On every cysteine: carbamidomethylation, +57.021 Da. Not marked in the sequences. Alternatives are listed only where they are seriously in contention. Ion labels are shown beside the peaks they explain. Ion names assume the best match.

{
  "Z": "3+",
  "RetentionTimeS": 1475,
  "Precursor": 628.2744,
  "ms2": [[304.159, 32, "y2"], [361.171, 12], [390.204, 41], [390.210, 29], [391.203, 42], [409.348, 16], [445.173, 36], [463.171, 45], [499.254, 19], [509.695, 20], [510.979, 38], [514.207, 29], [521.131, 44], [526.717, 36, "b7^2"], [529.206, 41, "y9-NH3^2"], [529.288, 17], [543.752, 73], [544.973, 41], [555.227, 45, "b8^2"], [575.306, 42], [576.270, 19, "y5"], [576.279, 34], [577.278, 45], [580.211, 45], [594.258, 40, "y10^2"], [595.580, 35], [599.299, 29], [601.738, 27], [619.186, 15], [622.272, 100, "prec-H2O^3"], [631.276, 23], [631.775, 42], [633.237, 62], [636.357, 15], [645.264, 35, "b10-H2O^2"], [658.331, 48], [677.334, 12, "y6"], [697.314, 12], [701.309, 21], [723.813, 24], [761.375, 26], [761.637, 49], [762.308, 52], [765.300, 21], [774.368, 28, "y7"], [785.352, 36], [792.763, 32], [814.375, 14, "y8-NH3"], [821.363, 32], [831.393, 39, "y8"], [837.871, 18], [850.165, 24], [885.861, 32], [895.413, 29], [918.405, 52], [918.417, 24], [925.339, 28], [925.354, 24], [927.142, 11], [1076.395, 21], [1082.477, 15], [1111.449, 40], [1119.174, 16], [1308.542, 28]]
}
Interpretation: LNKPY[Phospho]IY[Phospho]GPTSQGER
Probability: 90%
Modified residues: phosphorylation on Y5 and phosphorylation on Y7
Elemental formula: C77H121N21O30P2
Calculated mass: 1881.8063 Da
Bond coverage: 6 of 14
Source protein: General transcription and DNA repair factor IIH helicase/translocase subunit XPB (ERCC3, P19447)
Position in protein: 575-589
Residues the ladder does not order: L1-Y5, I6-Y7, S11-G13, E14-R15

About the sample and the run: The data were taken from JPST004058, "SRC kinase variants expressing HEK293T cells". Sampled organism(s): Homo sapiens. Recorded for this sample: strain: HEK293T; material: cell lysate; extract: TiO2 phosphopeptide enrichment. The peptides come from proteins digested with trypsin.